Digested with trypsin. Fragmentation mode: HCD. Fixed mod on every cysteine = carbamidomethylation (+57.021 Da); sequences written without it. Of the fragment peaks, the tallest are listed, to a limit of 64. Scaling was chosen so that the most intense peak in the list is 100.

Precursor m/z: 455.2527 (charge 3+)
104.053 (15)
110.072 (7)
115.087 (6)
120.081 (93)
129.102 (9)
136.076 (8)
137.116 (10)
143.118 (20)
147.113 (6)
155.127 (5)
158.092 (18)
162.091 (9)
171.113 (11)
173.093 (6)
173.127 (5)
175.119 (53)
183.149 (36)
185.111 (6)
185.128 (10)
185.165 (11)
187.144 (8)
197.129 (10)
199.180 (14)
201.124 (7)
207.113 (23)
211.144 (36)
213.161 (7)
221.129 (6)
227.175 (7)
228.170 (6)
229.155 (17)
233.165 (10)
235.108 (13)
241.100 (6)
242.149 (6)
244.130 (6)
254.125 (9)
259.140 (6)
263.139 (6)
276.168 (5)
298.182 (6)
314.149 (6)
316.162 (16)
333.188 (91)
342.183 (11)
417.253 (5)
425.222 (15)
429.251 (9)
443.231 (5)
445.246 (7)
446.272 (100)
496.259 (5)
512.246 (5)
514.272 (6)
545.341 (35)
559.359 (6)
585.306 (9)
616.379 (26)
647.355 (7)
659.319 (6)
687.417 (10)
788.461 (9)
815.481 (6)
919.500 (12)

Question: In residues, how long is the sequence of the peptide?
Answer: 13 amino acid residues.

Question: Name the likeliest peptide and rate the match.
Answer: FSPLMTAAVLGTR (99%)

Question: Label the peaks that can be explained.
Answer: 104.053 -> immonium M, 120.081 -> immonium F, 143.118 -> int. AV-CO, 158.092 -> y1-NH3, 171.113 -> int. AV, 173.093 -> int. TA, 175.119 -> y1, 183.149 -> int. PL-CO, 185.165 -> int. VL-CO, 207.113 -> a2, 211.144 -> int. PL, 213.161 -> int. VL, 235.108 -> b2, 242.149 -> int. AAV, 244.130 -> int. TAA, 259.140 -> y2-NH3, 276.168 -> y2, 314.149 -> b3-H2O, 316.162 -> y3-NH3, 333.188 -> y3, 342.183 -> int. PLM, 417.253 -> a4, 429.251 -> y4-NH3, 443.231 -> int. PLMT, 445.246 -> b4, 446.272 -> y4, 514.272 -> int. PLMTA, 545.341 -> y5, 585.306 -> int. PLMTAA, 616.379 -> y6, 659.319 -> b6-H2O, 687.417 -> y7, 788.461 -> y8, 919.500 -> y9

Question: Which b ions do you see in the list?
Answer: b2 and b4.

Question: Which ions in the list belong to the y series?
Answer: y1, y2, y3, y4, y5, y6, y7, y8 and y9.

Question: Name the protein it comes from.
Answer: Pyridoxal-dependent decarboxylase domain-containing protein 1 (PDXDC1, Q6P996), residues 459 to 471.

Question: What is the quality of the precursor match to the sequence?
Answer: The error is +2.4 ppm, given a calculated m/z of 455.2516.